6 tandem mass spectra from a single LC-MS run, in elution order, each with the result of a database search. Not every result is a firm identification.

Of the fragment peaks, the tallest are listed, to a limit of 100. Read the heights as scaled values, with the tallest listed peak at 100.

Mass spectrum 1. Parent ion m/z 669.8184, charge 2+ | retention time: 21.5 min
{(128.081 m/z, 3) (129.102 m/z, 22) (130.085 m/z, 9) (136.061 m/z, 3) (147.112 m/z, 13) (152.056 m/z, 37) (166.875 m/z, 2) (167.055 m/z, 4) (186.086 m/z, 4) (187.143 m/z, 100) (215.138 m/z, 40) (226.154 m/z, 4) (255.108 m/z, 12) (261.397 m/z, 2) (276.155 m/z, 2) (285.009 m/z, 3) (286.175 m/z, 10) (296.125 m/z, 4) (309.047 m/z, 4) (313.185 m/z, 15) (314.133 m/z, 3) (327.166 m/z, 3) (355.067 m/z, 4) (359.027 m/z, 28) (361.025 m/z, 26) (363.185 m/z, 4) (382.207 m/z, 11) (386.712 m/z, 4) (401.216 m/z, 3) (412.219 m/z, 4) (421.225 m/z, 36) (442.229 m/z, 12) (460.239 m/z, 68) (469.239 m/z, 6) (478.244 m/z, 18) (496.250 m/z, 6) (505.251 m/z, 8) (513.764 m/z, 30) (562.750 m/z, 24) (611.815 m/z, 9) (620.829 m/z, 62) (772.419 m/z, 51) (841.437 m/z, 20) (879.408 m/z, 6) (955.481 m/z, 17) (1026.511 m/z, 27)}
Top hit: TIANS[+79.9663]PSKPSEK (confidence 0.99)
Neutral mass: 1337.622 Da
Assigned peaks: 129.102 y1-H2O; 130.085 y1-NH3; 147.112 y1; 186.086 int AN; 187.143 a2; 215.138 b2; 226.154 int KP; 276.155 y2; 286.175 b3; 296.125 int PSE-H2O; 313.185 int PSK; 314.133 int PSE; 363.185 y3; 382.207 b4-H2O; 386.712 y7++; 421.225 y8-H3PO4++; 442.229 y4-H2O; 460.239 y4; 469.239 b5-H3PO4; 478.244 y9-H3PO4++; 513.764 y10-H3PO4++; 562.750 y10++; 620.829 parent-H3PO4++; 772.419 y7; 841.437 y8-H3PO4; 955.481 y9-H3PO4; 1026.511 y10-H3PO4

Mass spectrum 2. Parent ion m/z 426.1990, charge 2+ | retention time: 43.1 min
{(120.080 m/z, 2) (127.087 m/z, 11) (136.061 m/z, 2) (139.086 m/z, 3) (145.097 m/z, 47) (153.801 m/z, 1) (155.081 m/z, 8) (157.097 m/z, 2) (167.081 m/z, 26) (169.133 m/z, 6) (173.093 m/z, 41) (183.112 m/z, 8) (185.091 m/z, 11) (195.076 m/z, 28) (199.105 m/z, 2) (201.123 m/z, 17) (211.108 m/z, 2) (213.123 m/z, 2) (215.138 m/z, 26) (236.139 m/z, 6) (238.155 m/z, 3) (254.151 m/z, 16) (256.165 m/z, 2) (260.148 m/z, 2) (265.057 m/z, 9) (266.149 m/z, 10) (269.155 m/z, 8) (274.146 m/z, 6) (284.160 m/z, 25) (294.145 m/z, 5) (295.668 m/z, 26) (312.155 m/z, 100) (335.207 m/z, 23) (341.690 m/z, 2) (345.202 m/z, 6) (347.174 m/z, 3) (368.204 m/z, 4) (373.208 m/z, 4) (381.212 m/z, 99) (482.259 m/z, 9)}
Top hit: ATVTPS[+79.9663]PV (confidence 0.98)
Neutral mass: 850.383 Da
Assigned peaks: 145.097 a2; 155.081 b2-H2O; 173.093 b2; 183.112 int TV-H2O; 201.123 int TV; 215.138 y2; 254.151 b3-H2O; 265.057 int PS[+79.9663]; 284.160 y3-H3PO4; 373.208 b4; 381.212 y4-H3PO4; 482.259 y5-H3PO4

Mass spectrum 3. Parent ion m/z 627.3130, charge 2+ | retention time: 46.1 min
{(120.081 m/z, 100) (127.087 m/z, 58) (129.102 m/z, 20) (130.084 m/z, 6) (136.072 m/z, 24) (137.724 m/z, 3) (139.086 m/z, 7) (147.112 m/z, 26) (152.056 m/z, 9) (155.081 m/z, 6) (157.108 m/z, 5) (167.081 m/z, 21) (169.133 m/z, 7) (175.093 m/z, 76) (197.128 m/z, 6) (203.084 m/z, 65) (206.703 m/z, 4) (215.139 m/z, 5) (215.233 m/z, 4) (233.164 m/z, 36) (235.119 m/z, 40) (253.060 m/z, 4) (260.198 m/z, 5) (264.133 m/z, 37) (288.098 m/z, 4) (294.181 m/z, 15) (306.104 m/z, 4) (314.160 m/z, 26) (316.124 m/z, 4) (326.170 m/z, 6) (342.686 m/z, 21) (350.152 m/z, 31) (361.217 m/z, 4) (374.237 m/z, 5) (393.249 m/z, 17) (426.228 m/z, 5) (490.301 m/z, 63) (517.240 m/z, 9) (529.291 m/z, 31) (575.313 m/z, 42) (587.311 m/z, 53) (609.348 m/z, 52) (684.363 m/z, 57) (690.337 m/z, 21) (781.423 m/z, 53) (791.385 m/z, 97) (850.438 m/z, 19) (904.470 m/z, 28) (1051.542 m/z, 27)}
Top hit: AMFLTDSNNIK (confidence 0.99)
Neutral mass: 1252.611 Da
Assigned peaks: 120.081 F immonium; 129.102 y1-H2O; 130.084 y1-NH3; 147.112 y1; 175.093 a2; 197.128 int LT-H2O; 203.084 b2; 215.139 int LT; 260.198 y2; 316.124 int SNN; 350.152 b3; 374.237 y3; 575.313 y5; 690.337 y6; 791.385 y7; 904.470 y8; 1051.542 y9

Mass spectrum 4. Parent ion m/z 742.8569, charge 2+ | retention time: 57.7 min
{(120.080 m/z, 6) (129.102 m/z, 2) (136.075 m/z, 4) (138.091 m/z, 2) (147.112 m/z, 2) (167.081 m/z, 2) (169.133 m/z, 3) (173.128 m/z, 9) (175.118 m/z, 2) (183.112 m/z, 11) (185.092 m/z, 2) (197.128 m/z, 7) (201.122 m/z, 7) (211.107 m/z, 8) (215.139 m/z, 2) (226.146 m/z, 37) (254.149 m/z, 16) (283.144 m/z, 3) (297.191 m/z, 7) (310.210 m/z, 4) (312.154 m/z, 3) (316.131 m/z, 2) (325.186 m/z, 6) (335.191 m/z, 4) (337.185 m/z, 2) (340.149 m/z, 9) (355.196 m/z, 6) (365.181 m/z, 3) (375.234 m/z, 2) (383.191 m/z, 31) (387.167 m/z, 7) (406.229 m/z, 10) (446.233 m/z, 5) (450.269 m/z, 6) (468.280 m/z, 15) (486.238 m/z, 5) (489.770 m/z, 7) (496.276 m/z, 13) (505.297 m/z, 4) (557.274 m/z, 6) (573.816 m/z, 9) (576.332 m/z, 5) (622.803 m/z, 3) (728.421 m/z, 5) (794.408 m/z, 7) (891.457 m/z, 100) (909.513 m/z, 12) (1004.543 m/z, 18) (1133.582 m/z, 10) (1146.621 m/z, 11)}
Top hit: AS[+79.9663]IELPSMAVASTK (confidence 0.99)
Neutral mass: 1483.699 Da
Assigned peaks: 129.102 y1-H2O; 147.112 y1; 167.081 int PS-H2O; 185.092 int PS; 254.149 b3-H3PO4; 316.131 int PSM; 335.191 y3; 383.191 b4-H3PO4; 387.167 int PSMA; 406.229 y4; 446.233 y9++; 486.238 int PSMAV; 496.276 b5-H3PO4; 505.297 y5; 557.274 int PSMAVA; 576.332 y6; 794.408 y8; 891.457 y9; 1004.543 y10; 1133.582 y11

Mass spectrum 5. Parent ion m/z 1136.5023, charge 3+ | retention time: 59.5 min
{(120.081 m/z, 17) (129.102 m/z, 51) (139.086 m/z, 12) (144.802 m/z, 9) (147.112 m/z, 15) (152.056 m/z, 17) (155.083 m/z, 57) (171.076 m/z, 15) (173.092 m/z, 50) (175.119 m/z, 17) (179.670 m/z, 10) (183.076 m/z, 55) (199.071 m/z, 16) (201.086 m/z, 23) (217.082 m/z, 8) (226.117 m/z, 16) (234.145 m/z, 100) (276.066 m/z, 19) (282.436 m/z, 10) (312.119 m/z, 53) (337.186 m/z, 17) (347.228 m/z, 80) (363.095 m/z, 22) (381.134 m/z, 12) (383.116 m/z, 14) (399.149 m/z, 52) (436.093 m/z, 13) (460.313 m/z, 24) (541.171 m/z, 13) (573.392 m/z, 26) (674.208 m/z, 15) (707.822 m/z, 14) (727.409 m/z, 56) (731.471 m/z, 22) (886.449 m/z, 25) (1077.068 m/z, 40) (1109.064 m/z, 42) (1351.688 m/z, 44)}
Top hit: EAESC[+57.0215]DC[+57.0215]LQGFQLTHS[+79.9663]LGGGTGSGM[+15.9949]GTLLISK (confidence 0.45); alternatively EAESC[+57.0215]DC[+57.0215]LQGFQLT[+79.9663]HSLGGGTGSGM[+15.9949]GTLLISK (confidence 0.40)
Neutral mass: 3406.485 Da
Assigned peaks (best match): 120.081 F immonium; 129.102 y1-H2O; 147.112 y1; 173.092 a2; 183.076 b2-H2O; 199.071 int ES-H2O; 201.086 b2; 217.082 int ES; 234.145 y2; 276.066 int C[+57.0215]D; 312.119 b3-H2O; 347.228 y3; 363.095 int SC[+57.0215]D; 399.149 b4-H2O; 436.093 int C[+57.0215]DC[+57.0215]; 460.313 y4; 573.392 y5; 674.208 b6-H2O; 731.471 y7; 886.449 y19-H3PO4++; 1109.064 y23-H3PO4++; 1351.688 y15

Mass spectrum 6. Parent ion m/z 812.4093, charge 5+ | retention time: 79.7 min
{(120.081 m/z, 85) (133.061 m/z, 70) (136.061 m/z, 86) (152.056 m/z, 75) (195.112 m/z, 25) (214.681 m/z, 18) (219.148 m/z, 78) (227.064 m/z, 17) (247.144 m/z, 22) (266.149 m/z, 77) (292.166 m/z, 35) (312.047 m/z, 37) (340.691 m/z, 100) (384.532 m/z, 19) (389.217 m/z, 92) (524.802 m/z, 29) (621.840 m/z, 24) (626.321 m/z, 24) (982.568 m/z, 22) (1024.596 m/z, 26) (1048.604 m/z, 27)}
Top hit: unassigned
Neutral mass: 4057.010 Da

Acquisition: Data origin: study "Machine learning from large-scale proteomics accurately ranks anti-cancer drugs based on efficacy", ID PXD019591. The sample analysed here came from Homo sapiens. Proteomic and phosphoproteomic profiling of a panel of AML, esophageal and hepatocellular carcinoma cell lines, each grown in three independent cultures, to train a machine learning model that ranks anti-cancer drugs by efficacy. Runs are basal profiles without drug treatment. Sample details: material: cancer cell line. The peptides come from proteins digested with trypsin. Acquisition instrument: Q Exactive Plus.